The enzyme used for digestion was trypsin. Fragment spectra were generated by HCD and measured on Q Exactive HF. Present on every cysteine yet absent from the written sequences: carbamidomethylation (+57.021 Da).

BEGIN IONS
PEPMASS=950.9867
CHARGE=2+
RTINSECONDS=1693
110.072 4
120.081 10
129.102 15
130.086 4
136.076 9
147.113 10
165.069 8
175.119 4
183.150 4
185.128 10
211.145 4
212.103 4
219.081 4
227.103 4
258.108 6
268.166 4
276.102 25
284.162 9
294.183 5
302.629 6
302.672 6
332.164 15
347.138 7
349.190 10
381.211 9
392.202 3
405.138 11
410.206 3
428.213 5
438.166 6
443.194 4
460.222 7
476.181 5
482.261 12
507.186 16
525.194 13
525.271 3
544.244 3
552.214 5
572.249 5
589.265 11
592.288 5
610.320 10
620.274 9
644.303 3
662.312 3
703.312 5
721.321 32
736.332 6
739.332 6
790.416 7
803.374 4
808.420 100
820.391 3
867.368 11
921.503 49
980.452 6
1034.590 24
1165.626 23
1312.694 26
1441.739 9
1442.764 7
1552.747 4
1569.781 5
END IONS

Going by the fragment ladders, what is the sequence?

With a charge of 2+, the precursor at m/z 950.9867 amounts to 1899.959 Da as a neutral molecule.

Series: y; read from: C-terminus; start: water plus a proton (19.018):
y1 147.113: +128.095 = K
y2 294.183: +147.070 = F
y3 381.211: +87.028 = S
y4 482.261: +101.050 = T
y? 610.320: +128.059 = a gap, perhaps Q, or A + G
y? 808.420: +198.100 = a gap, perhaps P + T
y? 921.503: +113.083 = L/I
y? 1034.590: +113.087 = L/I
y? 1165.626: +131.036 = M
y? 1312.694: +147.068 = F
y? 1441.739: +129.045 = E
Whole peptide (MH+) minus the last y ion: 459.23 = a gap (residues unknown)

From a start of one proton (1.007), the b ions read from the N-terminal end:
b2 185.128: +184.121 = a gap, perhaps A + L/I
b3 332.164: +147.036 = M(+15.99)
b4 460.222: +128.058 = Q
b5 589.265: +129.043 = E
b6 736.332: +147.067 = F
b7 867.368: +131.036 = M
b8 980.452: +113.084 = L/I

Partial sequence: [184.121 Da]M[+15.9949]QEFMLL[198.100 Da][128.059 Da]TSFK. Mass does not tell L from I, so L stands for either.

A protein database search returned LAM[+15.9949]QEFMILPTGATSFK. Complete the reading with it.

184.121 Da is LA, whose residues add up to 184.121.
198.100 Da is PT, whose residues add up to 198.100.
128.059 Da is GA, whose residues add up to 128.059.
Total: 1899.947 Da calculated, 1899.959 Da from the precursor.

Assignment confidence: very strong
Peak labels:
| m/z | ion |
|---|---|
| 147.113 | y1 |
| 294.183 | y2 |
| 381.211 | y3 |
| 482.261 | y4 |
| 610.320 | y6 |
| 808.420 | y8 |
| 921.503 | y9 |
| 1034.590 | y10 |
| 1165.626 | y11 |
| 1312.694 | y12 |
| 1441.739 | y13 |
| 185.128 | b2 |
| 332.164 | b3 |
| 460.222 | b4 |
| 589.265 | b5 |
| 736.332 | b6 |
| 867.368 | b7 |
| 980.452 | b8 |
| 129.102 | y1-H2O |
| 130.086 | y1-NH3 |
| 790.416 | y8-H2O |
| 268.166 | b3-CH4SO |
| 443.194 | b4-NH3 |
| 803.374 | b7-CH4SO |
| 183.150 | int. LP-CO |
| 211.145 | int. LP |
| 219.081 | int. AM[+15.9949] |
| 258.108 | int. QE |
| 276.102 | int. M[+15.9949]Q |
| 347.138 | int. AM[+15.9949]Q |
| 392.202 | int. FMI |
| 428.213 | int. PTGAT |
| 476.181 | int. AM[+15.9949]QE |
| 552.214 | int. M[+15.9949]QEF |
| 120.081 | immonium F |